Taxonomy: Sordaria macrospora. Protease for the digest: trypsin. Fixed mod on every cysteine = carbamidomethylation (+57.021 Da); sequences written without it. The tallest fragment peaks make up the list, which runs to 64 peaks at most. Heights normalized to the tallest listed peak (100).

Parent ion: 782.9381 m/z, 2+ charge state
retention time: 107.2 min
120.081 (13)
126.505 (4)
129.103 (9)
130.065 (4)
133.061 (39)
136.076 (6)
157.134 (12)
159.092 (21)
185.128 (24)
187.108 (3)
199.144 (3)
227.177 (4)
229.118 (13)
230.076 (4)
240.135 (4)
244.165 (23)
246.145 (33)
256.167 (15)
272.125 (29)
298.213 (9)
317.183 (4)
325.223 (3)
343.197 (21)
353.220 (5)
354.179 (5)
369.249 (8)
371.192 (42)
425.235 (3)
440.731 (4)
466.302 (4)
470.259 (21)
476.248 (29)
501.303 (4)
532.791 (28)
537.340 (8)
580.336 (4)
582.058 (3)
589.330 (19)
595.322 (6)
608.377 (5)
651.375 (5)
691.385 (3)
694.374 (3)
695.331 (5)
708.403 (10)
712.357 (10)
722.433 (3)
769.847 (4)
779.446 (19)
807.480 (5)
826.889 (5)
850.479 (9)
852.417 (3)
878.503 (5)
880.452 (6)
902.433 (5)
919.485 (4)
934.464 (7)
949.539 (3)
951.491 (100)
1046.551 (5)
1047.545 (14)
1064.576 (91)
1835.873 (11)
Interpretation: VGDVVGANPAAILAALN
Certainty: 99%
Modifications: none | Elemental formula: C69H117N19O22 | Mass error: -0.3 ppm | Cleavages seen: 10 of 16 | Protein match: Thioredoxin domain-containing protein (SMACR_04684, A0A8S8ZNI7) | Position in protein: 125-141 | Measured neutral mass: 1563.862 Da | Termini: one end was not made by the enzyme | Residues whose order the peaks leave open: V1-D3, G6-N8, P9-A10, L13-A14
Ion assignments:
* 133.061 = y1
* 246.145 = y2
* 317.183 = y3
* 501.303 = y5
* 272.125 = b3
* 371.192 = b4
* 470.259 = b5
* 712.357 = b8
* 880.452 = b10
* 951.491 = b11
* 1064.576 = b12
* 229.118 = y2-NH3
* 695.331 = b8-NH3
* 934.464 = b11-NH3
* 1046.551 = b12-H2O
* 1047.545 = b12-NH3
* 129.103 = a2
* 343.197 = a4
* 157.134 = internal AI-CO
* 185.128 = internal AI
* 199.144 = internal VV
* 227.177 = internal IL
* 240.135 = internal PAA
* 256.167 = internal VVG
* 298.213 = internal AIL
* 353.220 = internal PAAI
* 354.179 = internal ANPA
* 369.249 = internal AAIL
* 466.302 = internal PAAIL
* 537.340 = internal PAAILA